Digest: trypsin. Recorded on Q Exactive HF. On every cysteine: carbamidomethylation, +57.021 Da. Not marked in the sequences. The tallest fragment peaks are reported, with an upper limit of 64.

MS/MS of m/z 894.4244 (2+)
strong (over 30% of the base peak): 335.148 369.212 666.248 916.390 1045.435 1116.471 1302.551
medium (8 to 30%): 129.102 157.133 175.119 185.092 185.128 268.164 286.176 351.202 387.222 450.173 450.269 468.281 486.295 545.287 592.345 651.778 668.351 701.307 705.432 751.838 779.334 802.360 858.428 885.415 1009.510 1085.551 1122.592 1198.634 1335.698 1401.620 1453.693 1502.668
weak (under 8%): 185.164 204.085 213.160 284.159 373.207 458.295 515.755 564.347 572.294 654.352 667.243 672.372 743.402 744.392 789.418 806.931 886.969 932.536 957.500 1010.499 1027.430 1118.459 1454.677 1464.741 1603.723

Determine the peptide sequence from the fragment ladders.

Precursor m/z = 894.4244, charge = 2+, neutral mass = 1786.834 Da.

y ions: C-terminus first, starting mass water plus a proton (19.018):
y1 175.119: +156.101 = R
y2 335.148: +160.029 = C(+57.02)
y3 450.173: +115.025 = D
y5 666.248: +216.075 = a gap consistent with D + T, or E + S
y6 779.334: +113.086 = L/I
y7 916.390: +137.056 = H
y8 1045.435: +129.045 = E
y9 1116.471: +71.036 = A
y10 1302.551: +186.080 = W
y11 1401.620: +99.069 = V
y12 1502.668: +101.048 = T
y13 1603.723: +101.055 = T
Beyond the last y ion, up to the whole peptide (MH+): 184.12 = a gap consistent with A + L/I

The b ladder begins at 1.007 (a proton) and is read from the N-terminus:
b2 185.128: +184.121 = a gap consistent with A + L/I
b3 286.176: +101.048 = T
b4 387.222: +101.046 = T
b5 486.295: +99.073 = V
b6 672.372: +186.077 = W
b7 743.402: +71.030 = A
b9 1009.510: +266.108 = a gap consistent with E + H
b10 1122.592: +113.082 = L/I
b 1453.693: +331.101 = residues not identified by this step
Beyond the last b ion, up to the whole peptide (MH+, less water): 316.14 = a gap consistent with C(+57.02) + R

Partial sequence: (184.121 Da)TTVWAEHL(216.075 Da)DCR. Read L as L or I.

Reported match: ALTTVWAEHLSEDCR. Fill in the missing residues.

AL weighs 184.121, for the gap of 184.121.
SE weighs 216.075, for the gap of 216.075.
Total: 1786.831 Da calculated, 1786.834 Da from the precursor.

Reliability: secure, 99%
Fragment assignments:
157.133  a_2
175.119  y_1
185.128  b_2
268.164  b_3-18
286.176  b_3
335.148  y_2
369.212  b_4-18
387.222  b_4
450.173  y_3
458.295  a_5
468.281  b_5-18
486.295  b_5
651.778  y_10^2
654.352  b_6-18
666.248  y_5
672.372  b_6
701.307  y_11^2
743.402  b_7
751.838  y_12^2
779.334  y_6
802.360  y_13^2
885.415  precursor-18^2
916.390  y_7
1009.510  b_9
1027.430  y_8-18
1045.435  y_8
1116.471  y_9
1122.592  b_10
1302.551  y_10
1401.620  y_11
1453.693  b_13
1502.668  y_12
1603.723  y_13